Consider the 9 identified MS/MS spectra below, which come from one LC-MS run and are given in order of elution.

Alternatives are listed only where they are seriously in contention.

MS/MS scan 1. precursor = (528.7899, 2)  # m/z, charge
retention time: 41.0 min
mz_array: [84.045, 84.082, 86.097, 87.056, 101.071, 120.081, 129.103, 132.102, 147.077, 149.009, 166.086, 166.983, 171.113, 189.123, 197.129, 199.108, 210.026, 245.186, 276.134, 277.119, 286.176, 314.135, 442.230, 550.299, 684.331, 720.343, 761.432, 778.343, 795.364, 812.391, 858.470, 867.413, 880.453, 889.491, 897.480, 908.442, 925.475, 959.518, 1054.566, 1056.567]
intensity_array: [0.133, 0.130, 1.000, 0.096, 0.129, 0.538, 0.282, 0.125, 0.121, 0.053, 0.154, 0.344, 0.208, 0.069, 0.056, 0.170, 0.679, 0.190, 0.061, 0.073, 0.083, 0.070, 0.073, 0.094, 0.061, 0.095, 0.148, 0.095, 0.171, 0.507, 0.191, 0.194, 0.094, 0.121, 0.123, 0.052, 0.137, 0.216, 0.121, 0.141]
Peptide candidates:
  PTDKAGNQLL [0.99]
Protein match: Catalase core domain-containing protein (GEV33_012579, A0A8J6H8U8)
Peak assignments: Q-NH3 immonium 84.045 | K-NH3 immonium 84.082 | L/I immonium 86.097 | N immonium 87.056 | Q immonium 101.071 | y1 132.102 | a2 171.113 | b2 199.108 | y2 245.186 | b3 314.135 | b4 442.230 | b7 684.331 | b8-NH3 795.364 | b8 812.391 | y8 858.470 | a9 897.480 | b9-NH3 908.442 | b9 925.475 | y9 959.518 | precursor 1056.567

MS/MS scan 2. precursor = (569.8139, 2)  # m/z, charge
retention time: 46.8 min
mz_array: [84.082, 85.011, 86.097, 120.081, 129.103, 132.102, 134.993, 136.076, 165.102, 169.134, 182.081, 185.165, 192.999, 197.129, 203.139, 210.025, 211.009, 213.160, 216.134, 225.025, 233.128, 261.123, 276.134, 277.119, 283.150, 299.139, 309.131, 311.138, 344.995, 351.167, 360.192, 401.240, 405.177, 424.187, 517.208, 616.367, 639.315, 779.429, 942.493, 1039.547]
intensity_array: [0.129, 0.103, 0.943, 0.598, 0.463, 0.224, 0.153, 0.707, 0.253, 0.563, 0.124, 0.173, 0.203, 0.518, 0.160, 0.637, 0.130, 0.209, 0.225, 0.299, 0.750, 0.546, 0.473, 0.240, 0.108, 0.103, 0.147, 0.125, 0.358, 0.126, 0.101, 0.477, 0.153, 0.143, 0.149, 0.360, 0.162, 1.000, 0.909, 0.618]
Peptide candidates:
  VPYYSKPTAI [0.99]
Protein match: NVP-like peptide (A0A977SQY8)
Peak assignments: K-NH3 immonium 84.082 | L/I immonium 86.097 | y1 132.102 | Y immonium 136.076 | a2 169.134 | b2 197.129 | y2 203.139 | int. SK 216.134 | int. PY-CO 233.128 | int. PY 261.123 | b3 360.192 | y4 401.240 | int. PYY 424.187 | y6 616.367 | int. PYYSK 639.315 | y7 779.429 | y8 942.493 | y9 1039.547

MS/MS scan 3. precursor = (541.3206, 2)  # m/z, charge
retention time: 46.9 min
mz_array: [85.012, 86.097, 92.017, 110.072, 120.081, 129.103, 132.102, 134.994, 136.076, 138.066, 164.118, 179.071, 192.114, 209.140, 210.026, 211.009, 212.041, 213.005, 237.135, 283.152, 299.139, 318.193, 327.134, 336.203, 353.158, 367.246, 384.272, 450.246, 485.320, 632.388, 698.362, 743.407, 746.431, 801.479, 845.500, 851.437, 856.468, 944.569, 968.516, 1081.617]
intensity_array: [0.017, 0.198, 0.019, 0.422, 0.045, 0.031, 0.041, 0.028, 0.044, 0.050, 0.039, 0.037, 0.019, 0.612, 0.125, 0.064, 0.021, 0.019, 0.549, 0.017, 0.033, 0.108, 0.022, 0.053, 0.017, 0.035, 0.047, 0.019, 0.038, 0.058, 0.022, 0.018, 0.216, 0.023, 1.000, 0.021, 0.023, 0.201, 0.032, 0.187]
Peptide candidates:
  HVVNFTPRL-[Amidated] [0.99]
Protein match: Pyrokinin (A0A977SQC6)
Peak assignments: L/I immonium 86.097 | H immonium 110.072 | F immonium 120.081 | a2 209.140 | b2 237.135 | b3-H2O 318.193 | b3 336.203 | y3-NH3 367.246 | y3 384.272 | b4 450.246 | y4 485.320 | y5 632.388 | b6 698.362 | y6 746.431 | y7 845.500 | y8 944.569

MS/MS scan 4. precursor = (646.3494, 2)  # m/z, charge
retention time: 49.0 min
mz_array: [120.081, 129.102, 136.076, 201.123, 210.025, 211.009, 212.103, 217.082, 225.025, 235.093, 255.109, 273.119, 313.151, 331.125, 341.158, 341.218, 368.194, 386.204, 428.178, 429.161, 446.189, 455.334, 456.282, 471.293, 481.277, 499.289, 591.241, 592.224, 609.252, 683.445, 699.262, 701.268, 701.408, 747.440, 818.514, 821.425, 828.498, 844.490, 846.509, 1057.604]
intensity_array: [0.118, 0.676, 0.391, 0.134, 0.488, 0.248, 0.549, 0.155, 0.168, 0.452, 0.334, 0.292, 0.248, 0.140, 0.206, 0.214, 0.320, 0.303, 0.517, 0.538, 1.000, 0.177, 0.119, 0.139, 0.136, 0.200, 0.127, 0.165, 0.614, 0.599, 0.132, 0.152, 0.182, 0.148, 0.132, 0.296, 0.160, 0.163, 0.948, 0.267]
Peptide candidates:
  VKALTGIYPNTD [0.90]
Peak assignments: Y immonium 136.076 | int. PN 212.103 | y2-H2O 217.082 | y2 235.093 | int. PNT 313.151 | y3-H2O 331.125 | y4-H2O 428.178 | y4-NH3 429.161 | y4 446.189 | y5-H2O 591.241 | y5-NH3 592.224 | y5 609.252 | b7 683.445 | a8 818.514 | b8-H2O 828.498 | b8 846.509 | b10 1057.604

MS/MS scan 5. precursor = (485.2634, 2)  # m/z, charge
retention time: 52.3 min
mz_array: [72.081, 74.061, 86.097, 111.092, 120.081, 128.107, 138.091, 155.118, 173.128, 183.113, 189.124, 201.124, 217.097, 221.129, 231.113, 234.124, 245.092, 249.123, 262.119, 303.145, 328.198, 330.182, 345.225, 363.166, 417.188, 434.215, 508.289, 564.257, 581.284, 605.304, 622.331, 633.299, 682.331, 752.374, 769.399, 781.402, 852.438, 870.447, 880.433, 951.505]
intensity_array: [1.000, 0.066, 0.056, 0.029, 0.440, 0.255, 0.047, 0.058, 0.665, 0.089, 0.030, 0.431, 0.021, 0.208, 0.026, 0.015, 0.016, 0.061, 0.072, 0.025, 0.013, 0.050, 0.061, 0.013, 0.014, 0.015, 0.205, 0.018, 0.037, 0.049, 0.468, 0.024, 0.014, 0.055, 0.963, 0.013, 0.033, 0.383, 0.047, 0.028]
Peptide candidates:
  VTFNYRLG [0.99]
Peak assignments: V immonium 72.081 | T immonium 74.061 | L/I immonium 86.097 | F immonium 120.081 | a2 173.128 | b2-H2O 183.113 | y2 189.124 | b2 201.124 | int. TF-CO 221.129 | int. TF-H2O 231.113 | int. FN-CO 234.124 | int. TF 249.123 | int. FN 262.119 | y3-NH3 328.198 | b3-H2O 330.182 | y3 345.225 | int. TFN 363.166 | int. NYR 434.215 | y4 508.289 | int. FNYR 581.284 | y5-NH3 605.304 | y5 622.331 | y6-NH3 752.374 | y6 769.399 | b6 781.402 | y7-H2O 852.438 | y7 870.447

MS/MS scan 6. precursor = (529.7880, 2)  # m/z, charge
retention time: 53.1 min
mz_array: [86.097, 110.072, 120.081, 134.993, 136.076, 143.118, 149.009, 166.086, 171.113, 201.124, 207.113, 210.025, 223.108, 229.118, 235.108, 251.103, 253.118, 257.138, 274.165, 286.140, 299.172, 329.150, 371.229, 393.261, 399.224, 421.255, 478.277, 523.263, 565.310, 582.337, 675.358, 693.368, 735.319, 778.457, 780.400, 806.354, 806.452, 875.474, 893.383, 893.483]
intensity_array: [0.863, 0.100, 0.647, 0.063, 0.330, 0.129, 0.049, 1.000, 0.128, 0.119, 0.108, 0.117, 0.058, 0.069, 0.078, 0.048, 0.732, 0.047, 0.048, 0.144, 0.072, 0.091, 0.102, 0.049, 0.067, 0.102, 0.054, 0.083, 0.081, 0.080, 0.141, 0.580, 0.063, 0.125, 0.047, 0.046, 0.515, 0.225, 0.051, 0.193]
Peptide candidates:
  AVLHGSQLSF [0.99]
Protein match: PH domain-containing protein (GEV33_002732, A0A8J6LEL6)
Peak assignments: L/I immonium 86.097 | H immonium 110.072 | F immonium 120.081 | a2 143.118 | y1 166.086 | b2 171.113 | int. LS 201.124 | y2-H2O 235.108 | y2 253.118 | a4 393.261 | b4 421.255 | b5 478.277 | b6 565.310 | b7-H2O 675.358 | b7 693.368 | a8 778.457 | b8 806.452 | b9-H2O 875.474 | b9 893.483

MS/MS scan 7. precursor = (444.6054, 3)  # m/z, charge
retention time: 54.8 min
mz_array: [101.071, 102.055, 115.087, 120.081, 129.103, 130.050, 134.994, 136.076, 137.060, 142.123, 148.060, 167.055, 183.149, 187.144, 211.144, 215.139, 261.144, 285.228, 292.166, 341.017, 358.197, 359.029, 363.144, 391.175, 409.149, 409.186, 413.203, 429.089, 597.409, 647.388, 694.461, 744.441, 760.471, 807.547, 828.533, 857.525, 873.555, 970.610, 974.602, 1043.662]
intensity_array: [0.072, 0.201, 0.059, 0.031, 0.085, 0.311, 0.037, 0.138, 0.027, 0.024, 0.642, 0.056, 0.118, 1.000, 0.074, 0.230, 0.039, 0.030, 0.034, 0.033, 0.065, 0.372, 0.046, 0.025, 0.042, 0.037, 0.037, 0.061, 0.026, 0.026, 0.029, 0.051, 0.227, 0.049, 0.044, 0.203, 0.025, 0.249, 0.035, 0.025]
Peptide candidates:
  TIYKNKLLPLE [0.90]
Protein match: Ubiquitin-conjugating enzyme E2 H (GEV33_002457, A0A8J6HUA9)
Peak assignments: E immonium 102.055 | y1-H2O 130.050 | Y immonium 136.076 | y1 148.060 | int. LP-CO 183.149 | a2 187.144 | int. LP 211.144 | b2 215.139 | y2 261.144 | int. YK 292.166 | y3 358.197 | b8 974.602

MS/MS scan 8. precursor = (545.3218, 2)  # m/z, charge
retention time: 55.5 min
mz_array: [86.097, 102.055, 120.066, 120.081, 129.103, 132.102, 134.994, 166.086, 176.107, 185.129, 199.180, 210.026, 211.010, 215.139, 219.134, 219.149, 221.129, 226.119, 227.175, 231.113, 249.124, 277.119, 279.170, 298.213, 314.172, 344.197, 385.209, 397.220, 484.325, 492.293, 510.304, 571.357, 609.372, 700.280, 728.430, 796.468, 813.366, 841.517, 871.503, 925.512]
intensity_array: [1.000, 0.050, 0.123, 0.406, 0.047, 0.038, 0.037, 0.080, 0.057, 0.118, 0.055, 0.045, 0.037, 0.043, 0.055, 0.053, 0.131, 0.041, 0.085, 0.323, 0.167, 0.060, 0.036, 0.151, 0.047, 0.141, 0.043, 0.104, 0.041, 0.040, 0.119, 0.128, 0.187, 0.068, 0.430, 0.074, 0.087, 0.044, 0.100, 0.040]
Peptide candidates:
  FTLPNGKIVT [0.90]
Protein match: Apolipophorin (GEV33_014302, A0A8J6LD42)
Peak assignments: L/I immonium 86.097 | y1-H2O 102.055 | y1 120.066 | F immonium 120.081 | int. TL 215.139 | y2 219.134 | a2 221.129 | b2-H2O 231.113 | b2 249.124 | b3-H2O 344.197 | int. PNGK 397.220 | int. PNGKI 510.304 | int. PNGKIV 609.372 | y7 728.430 | y8 841.517 | b8 871.503

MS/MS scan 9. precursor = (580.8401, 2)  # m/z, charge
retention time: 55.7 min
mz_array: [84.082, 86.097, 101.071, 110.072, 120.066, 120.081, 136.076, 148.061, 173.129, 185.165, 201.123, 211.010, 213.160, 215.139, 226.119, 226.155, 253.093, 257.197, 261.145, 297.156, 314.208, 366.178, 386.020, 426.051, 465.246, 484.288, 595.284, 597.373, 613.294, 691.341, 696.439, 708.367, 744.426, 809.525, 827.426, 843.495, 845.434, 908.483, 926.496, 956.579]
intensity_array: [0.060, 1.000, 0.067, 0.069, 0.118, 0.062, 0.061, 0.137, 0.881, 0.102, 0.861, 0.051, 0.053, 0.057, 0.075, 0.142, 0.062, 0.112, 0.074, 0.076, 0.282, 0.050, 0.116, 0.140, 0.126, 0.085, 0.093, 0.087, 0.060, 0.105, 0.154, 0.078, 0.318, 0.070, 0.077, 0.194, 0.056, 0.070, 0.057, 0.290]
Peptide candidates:
  HDLVPEPKIL [0.90]
Protein match: Cytochrome c oxidase subunit 5A, mitochondrial (GEV33_004642, A0A8J6LEA4)
Peak assignments: K-NH3 immonium 84.082 | L/I immonium 86.097 | H immonium 110.072 | b2 253.093 | b3 366.178 | b4 465.246 | b6 691.341

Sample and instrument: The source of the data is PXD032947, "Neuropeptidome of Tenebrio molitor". The origin of the sample is Tenebrio molitor. Peptidomic survey of neuropeptides, neuropeptide-like peptides and protein hormones in the central nervous system of the mealworm beetle, combining transcriptome-based precursor prediction with mass spectrometry. This deposited run is a nanoLC-MS/MS analysis of a nervous tissue extract for peptide identification, without experimental groups. The peptides under study were measured in the absence of a protease digestion step. Instrument used: Q Exactive.